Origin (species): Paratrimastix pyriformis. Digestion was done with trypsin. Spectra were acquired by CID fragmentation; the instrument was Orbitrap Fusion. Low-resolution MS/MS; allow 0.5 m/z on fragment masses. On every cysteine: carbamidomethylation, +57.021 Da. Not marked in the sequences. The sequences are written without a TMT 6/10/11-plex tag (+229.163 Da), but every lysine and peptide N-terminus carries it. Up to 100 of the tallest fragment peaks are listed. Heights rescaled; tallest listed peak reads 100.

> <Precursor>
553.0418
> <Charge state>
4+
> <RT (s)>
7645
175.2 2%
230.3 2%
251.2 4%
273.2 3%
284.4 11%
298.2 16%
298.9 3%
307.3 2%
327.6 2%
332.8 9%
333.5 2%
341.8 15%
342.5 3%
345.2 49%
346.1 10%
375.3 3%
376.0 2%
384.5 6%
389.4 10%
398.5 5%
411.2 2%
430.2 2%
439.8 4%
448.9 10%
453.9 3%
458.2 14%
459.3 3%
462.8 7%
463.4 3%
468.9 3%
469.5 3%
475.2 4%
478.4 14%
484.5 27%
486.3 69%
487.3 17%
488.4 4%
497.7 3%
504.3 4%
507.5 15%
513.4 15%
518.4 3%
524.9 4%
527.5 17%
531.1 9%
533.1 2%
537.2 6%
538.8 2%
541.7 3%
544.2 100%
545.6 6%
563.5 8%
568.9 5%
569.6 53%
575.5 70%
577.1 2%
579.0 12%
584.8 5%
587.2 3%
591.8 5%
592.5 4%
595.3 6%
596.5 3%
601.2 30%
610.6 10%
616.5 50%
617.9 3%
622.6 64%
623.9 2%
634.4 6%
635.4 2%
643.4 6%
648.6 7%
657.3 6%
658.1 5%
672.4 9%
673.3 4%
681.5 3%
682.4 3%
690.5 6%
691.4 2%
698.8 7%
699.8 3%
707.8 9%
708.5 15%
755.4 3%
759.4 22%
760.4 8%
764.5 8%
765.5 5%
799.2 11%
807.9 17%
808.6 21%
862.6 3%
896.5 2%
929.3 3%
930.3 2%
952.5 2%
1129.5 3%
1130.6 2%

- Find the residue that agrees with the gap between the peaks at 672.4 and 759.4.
  The gap comes to 87.0. The residue that fits is serine (S), residue mass 87.0.

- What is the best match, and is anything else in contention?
  DIHSIEEFLHSADPTLR [99%]

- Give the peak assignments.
  175.2 = y1+, 486.3 = y4+, 672.4 = y6+, 759.4 = y7+, 896.5 = y8+, 448.9 = y8++, 579.0 = y10++, 643.4 = y11++, 707.8 = y12++, 764.5 = y13++, 807.9 = y14++, 622.6 = y16+++, 345.2 = b1+, 458.2 = b2+, 595.3 = b3+, 298.2 = b3++, 341.8 = b4++, 462.8 = b6++, 527.5 = b7++, 484.5 = b10+++, 513.4 = b11+++, 862.6 = b13++, 575.5 = b13+++, 389.4 = y3+ or b5-H2O++, 601.2 = y5+ or b8++, 459.3 = b2+ isotope, 487.3 = y4+ isotope, 673.3 = y6+ isotope, 760.4 = y7+ isotope

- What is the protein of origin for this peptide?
  Thioredoxin domain-containing protein (PAPYR_4644, A0ABQ8UM47), residues 629 to 645.

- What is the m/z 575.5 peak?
  The ion observed at m/z 575.5 is b13+++. It represents the first 13 residues (DIHSIEEFLHSAD), charge 3+.